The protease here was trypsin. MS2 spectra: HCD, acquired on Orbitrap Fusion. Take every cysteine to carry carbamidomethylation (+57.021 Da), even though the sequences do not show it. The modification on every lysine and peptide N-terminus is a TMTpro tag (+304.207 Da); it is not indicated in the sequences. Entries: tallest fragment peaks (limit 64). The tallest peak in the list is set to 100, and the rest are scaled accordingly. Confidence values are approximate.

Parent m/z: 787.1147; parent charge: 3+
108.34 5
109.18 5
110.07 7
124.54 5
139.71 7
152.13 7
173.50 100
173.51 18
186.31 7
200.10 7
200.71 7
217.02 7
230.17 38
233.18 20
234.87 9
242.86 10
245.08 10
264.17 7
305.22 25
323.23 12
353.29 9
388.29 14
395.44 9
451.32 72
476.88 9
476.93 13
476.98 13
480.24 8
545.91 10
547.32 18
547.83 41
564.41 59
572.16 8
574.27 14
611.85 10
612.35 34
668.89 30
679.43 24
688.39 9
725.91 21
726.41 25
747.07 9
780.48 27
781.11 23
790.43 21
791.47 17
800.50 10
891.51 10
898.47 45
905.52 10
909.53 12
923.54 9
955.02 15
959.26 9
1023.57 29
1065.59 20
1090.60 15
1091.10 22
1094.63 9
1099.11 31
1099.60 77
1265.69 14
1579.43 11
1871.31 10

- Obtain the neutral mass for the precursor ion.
  2358.322 Da, where the mass equals 3 times (m/z − 1.00728).

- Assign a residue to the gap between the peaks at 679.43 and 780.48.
  Gap of 101.05 observed, consistent with residue mass 101.05 for threonine (T).

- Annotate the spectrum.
  451.32 (y1), 564.41 (y2), 679.43 (y3), 780.48 (y4), 909.53 (y5), 1023.57 (y6), 1265.69 (y8), 547.32 (b2), 547.83 (b4 2+), 612.35 (b5 2+), 668.89 (b6 2+), 725.91 (b7 2+), 790.43 (b8 2+), 898.47 (b10 2+), 955.02 (b11 2+), 891.51 (y5-H2O), 781.11 (precursor-H2O 3+), 245.08 (DE internal), 305.22 (tag ion), 726.41 (b7 2+ isotope)

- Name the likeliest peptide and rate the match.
  NQKDEINETDLK (confidence 0.99)